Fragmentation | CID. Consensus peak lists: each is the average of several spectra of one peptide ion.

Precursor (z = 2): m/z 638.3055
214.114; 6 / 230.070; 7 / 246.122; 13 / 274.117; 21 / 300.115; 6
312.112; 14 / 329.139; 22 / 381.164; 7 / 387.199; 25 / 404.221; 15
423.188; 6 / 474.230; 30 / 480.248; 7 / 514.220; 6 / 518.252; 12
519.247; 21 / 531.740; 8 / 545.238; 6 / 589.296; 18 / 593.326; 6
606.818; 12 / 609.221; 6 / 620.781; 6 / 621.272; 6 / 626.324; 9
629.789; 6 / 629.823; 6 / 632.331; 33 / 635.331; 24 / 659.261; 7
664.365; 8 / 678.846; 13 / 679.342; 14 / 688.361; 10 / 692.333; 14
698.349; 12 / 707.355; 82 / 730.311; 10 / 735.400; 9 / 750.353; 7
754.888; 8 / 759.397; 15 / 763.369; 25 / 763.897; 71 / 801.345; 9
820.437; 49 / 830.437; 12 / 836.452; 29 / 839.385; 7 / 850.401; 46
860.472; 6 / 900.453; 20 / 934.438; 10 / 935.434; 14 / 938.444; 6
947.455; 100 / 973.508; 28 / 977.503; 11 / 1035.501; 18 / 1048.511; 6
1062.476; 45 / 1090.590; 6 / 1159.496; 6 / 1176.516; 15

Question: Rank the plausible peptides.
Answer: VNDPSMIDWAK
Reliability: 99%
Alternative assignments: none in contention

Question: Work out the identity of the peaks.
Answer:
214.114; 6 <b2> / 230.070; 7 <n/a> / 246.122; 13 <n/a> / 274.117; 21 <n/a> / 300.115; 6 <internal-DPS>
312.112; 14 <b3-17> / 329.139; 22 <b3> / 381.164; 7 <n/a> / 387.199; 25 <y3-17> / 404.221; 15 <y3>
423.188; 6 <n/a> / 474.230; 30 <y8(2+)> / 480.248; 7 <n/a> / 514.220; 6 <n/a> / 518.252; 12 <n/a>
519.247; 21 <y4> / 531.740; 8 <y9(2+)> / 545.238; 6 <n/a> / 589.296; 18 <n/a> / 593.326; 6 <n/a>
606.818; 12 <n/a> / 609.221; 6 <n/a> / 620.781; 6 <n/a> / 621.272; 6 <n/a> / 626.324; 9 <n/a>
629.789; 6 <precursor-17(2+)> / 629.823; 6 <n/a> / 632.331; 33 <y5> / 635.331; 24 <n/a> / 659.261; 7 <n/a>
664.365; 8 <n/a> / 678.846; 13 <n/a> / 679.342; 14 <n/a> / 688.361; 10 <n/a> / 692.333; 14 <n/a>
698.349; 12 <n/a> / 707.355; 82 <n/a> / 730.311; 10 <internal-PSMIDW> / 735.400; 9 <n/a> / 750.353; 7 <n/a>
754.888; 8 <n/a> / 759.397; 15 <n/a> / 763.369; 25 <y6> / 763.897; 71 <n/a> / 801.345; 9 <n/a>
820.437; 49 <n/a> / 830.437; 12 <n/a> / 836.452; 29 <n/a> / 839.385; 7 <n/a> / 850.401; 46 <y7>
860.472; 6 <n/a> / 900.453; 20 <n/a> / 934.438; 10 <n/a> / 935.434; 14 <n/a> / 938.444; 6 <n/a>
947.455; 100 <y8> / 973.508; 28 <n/a> / 977.503; 11 <n/a> / 1035.501; 18 <n/a> / 1048.511; 6 <n/a>
1062.476; 45 <y9> / 1090.590; 6 <n/a> / 1159.496; 6 <y10-17> / 1176.516; 15 <y10>

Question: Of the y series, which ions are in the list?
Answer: y3, y4, y5, y6, y7, y8, y9 and y10.

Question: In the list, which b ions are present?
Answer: b2 and b3.